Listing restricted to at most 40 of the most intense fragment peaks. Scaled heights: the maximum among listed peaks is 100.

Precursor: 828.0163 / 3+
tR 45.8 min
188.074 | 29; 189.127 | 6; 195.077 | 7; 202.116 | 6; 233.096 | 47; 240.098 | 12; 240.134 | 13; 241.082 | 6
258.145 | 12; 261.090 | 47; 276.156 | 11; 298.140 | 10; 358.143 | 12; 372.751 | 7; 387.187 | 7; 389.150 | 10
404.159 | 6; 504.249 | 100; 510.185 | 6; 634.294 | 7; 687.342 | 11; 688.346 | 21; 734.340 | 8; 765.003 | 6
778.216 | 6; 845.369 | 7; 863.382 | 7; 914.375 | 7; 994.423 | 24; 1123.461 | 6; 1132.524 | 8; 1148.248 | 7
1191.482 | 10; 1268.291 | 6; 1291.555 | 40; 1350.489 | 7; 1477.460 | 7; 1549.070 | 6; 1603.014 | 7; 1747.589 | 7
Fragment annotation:
276.156	y2
504.249	y4
734.340	y6
863.382	y7
994.423	y8
1123.461	y9
1291.555	y11
261.090	b2
389.150	b3
1191.482	b10
258.145	y2-H2O
845.369	y7-H2O
233.096	a2
298.140	internal-EPA
358.143	internal-EPM
387.187	internal-EEK
Shortlist:
* MEQGTEEEKEPAEMETEPMEK [0.90]
Theoretical neutral mass: 2481.0233 Da | Bond coverage: 9 of 20 | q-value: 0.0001 | Observed mass: 2481.027 Da | Residues the ladder does not order: M1-E2, G4-E10, P11-A12, T16-E17, P18-M19, E20-K21

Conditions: The proteins had been digested by trypsin. Spectra from Q Exactive.